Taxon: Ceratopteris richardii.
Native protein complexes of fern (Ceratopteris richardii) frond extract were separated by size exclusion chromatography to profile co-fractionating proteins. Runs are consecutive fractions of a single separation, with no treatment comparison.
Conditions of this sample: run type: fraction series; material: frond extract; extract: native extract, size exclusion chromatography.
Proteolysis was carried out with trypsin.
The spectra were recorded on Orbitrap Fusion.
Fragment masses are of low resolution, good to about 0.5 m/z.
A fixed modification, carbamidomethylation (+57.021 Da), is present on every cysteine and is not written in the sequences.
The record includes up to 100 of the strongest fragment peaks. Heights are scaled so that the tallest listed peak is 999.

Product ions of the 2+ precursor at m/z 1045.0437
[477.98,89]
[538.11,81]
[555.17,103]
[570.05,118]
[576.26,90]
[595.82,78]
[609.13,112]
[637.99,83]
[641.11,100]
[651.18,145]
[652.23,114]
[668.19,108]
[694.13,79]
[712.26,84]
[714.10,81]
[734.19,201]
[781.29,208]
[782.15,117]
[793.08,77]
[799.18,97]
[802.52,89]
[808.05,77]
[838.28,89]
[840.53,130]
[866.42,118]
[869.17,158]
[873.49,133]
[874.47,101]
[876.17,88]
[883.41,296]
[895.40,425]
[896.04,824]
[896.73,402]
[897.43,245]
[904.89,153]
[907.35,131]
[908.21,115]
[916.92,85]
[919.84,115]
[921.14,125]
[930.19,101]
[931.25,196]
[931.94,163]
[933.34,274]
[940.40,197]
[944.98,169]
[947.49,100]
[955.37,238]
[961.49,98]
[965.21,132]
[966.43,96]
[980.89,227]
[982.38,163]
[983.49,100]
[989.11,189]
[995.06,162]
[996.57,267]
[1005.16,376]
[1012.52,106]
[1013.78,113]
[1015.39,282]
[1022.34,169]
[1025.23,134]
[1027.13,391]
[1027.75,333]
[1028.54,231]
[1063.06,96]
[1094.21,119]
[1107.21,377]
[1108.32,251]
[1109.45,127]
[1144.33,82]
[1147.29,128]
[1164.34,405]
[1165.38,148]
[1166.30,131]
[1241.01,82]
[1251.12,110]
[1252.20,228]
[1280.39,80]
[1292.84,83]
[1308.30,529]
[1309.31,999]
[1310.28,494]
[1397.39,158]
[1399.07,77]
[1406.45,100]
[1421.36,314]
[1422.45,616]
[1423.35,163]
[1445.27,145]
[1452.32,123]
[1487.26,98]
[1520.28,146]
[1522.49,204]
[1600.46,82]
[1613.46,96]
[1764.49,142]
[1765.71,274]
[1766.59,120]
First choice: LPNPFVIGSGPPGTNYTVMK
Estimated confidence: very high
Alternative assignments: -
Calculated mass: 2088.0714 Da; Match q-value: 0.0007; From protein: dihydropyrimidine dehydrogenase (NADP(+)) (KP509_33G019400, A0A8T2QPH4); Species: Ceratopteris richardii; Stretches of unproven order: L1-N3, P4-V6, P11-N15, T17-K20
Ion assignments: 477.98 y4, 641.11 y5, 651.18 b6-NH3, 668.19 b6, 781.29 b7, 782.15 b7 isotope, 838.28 b8, 907.35 b9-H2O, 965.21 b10-NH3, 982.38 b10, 983.49 b10 isotope, 1107.21 y10, 1108.32 y10 isotope, 1147.29 y11-NH3, 1164.34 y11, 1165.38 y11 isotope, 1308.30 y13, 1421.36 y14, 1764.49 y17